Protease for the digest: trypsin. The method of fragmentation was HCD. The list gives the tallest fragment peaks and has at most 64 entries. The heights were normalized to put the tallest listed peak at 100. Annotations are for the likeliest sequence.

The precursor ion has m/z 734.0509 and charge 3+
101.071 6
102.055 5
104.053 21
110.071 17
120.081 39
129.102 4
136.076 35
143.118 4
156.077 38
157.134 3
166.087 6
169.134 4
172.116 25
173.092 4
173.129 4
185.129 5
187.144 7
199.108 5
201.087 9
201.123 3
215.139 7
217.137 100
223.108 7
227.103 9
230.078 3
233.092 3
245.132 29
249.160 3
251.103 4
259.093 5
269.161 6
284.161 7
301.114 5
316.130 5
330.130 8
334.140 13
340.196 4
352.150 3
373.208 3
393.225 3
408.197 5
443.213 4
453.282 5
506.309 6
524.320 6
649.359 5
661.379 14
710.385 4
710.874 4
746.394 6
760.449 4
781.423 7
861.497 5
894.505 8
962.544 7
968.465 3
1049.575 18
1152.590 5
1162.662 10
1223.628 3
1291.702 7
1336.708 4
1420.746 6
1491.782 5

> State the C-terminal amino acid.
Residue: histidine (H).

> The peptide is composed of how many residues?
20 amino acid residues.

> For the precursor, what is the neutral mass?
Using (m/z − 1.00728) × 3, the mass is 2199.131 Da.

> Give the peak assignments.
y1 +H: 156.077
y2 +L: 269.161
y3 +A: 340.196
y4 +L: 453.282
y5 +A: 524.320
y6 +H: 661.379
y7 +V: 760.449
y8 +T: 861.497
y9 +T: 962.544
y10 +S: 1049.575
y11 +L: 1162.662
y12 +E: 1291.702
y13 +E: 1420.746
y13++: 710.874
y14 +A: 1491.782
y14++: 746.394
b2 +MI: 245.132
b3 +Y: 408.197
a2: 217.137
int. LA-CO: 157.134
int. AE-CO: 173.092
int. LS-CO: 173.129
int. LA: 185.129
int. TL-CO: 187.144
int. AE: 201.087
int. LS: 201.123
int. TL: 215.139
int. YS-CO: 223.108
int. YS-H2O: 233.092
int. YS: 251.103
int. EE: 259.093
int. AEE: 330.130
int. YST-H2O: 334.140
int. YST: 352.150
int. STLA: 373.208
int. HALA: 393.225
int. LAEE: 443.213
imm E: 102.055
imm M: 104.053
imm H: 110.071
imm Y: 136.076

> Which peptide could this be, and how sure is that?
MIYSTLAEELSTTVHALALH (high)

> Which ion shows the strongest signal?
The identity of the m/z 217.137 peak is a2: the first 2 residues (MI), charge 1+, minus CO.